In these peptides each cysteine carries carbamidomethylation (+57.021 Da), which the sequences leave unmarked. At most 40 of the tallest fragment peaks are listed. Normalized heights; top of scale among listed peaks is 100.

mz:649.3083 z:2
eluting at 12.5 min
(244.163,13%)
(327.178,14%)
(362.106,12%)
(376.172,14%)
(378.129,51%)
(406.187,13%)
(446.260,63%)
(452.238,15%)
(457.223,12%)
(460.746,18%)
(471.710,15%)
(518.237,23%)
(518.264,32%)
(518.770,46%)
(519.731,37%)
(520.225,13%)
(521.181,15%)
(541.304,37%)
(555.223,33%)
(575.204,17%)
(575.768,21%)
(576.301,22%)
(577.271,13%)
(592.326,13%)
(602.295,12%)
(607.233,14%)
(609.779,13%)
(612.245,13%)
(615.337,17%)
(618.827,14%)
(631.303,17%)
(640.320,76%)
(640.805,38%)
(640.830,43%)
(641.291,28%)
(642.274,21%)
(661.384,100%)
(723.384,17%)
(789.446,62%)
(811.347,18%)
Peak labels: 446.26 -> y4, 661.38 -> y6 +SK, 789.45 -> y7 +Q, 460.75 -> y8²⁺ +M, 518.26 -> y9²⁺ +D, 575.77 -> y10²⁺ +D, 378.13 -> b3 +FDD
Proposed sequence: FDDMQSKPTTK (99%)
Mods: none
Formula: C55H88N14O20S
Mass error: +0.0 ppm
Explained intensity: 33%
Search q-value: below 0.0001
Stretches of unproven order: S6-K7, P8-K11

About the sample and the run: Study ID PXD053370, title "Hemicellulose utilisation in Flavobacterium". Organism of origin: Flavobacterium sp. F52. Sample conditions: strain: DSM2064 (UW101); material: whole cells; medium: minimal A medium with xyloglucan. Cleavage enzyme: trypsin. Measured on Orbitrap Fusion.